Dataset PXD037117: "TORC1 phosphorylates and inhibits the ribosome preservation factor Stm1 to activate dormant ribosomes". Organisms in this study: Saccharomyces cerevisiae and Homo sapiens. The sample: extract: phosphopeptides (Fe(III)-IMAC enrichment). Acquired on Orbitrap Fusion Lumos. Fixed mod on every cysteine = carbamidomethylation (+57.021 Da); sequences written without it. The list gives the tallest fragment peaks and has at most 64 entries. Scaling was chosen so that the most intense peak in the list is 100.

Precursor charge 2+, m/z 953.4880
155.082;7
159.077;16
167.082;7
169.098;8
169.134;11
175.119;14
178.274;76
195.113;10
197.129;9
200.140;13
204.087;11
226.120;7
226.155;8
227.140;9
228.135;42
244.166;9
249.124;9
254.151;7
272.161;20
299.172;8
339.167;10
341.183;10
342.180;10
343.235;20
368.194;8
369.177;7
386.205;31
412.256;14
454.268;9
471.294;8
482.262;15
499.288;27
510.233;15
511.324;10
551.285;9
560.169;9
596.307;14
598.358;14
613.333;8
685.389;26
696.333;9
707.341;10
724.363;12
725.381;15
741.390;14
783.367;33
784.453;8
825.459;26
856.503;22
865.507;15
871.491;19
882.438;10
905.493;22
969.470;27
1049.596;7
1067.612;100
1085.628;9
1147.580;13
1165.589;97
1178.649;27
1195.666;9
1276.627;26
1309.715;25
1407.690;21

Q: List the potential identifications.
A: {"SALNLNQPVSVSSVS[Phospho]PVK": "98%"}

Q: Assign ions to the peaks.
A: 1067.612 y11-H3PO4+, 1165.589 y11+, 228.135 internal LN, 783.367 y7+, 386.205 b4+, 969.470 y9+, 499.288 b5+, 825.459 y16-H3PO4++, 685.389 y7-H3PO4+, 1276.627 y12-NH3+, 1309.715 y13-H3PO4+, 1407.690 y13+, 343.235 y3+, 272.161 b3+, 871.491 y9-H3PO4+, 159.077 b2+, 510.233 y4+, 482.262 b5-NH3+, 741.390 b7+, 596.307 b6-NH3+, 598.358 y6-H3PO4+, 412.256 y4-H3PO4+, 200.140 internal LN-CO, 1147.580 y11-H2O+, 724.363 b7-NH3+, 169.134 internal PV-CO, 342.180 internal NLN, 511.324 y5-H3PO4+, 882.438 y8+, 1195.666 y12-H3PO4+, 696.333 y6+, 244.166 a3+, 197.129 internal PV, 471.294 a5+, 784.453 y8-H3PO4+, 613.333 b6+, 368.194 b4-H2O+, 299.172 internal ALN, 254.151 b3-H2O+, 226.120 internal QP, 369.177 b4-NH3+

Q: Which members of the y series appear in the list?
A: y3, y4, y6, y7, y8, y9, y11 and y13.

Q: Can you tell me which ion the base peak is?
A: Peak at m/z 1067.612, assigned y11-H3PO4+: the last 11 residues (PVSVSSVSPVK), charge 1+ after loss of phosphoric acid.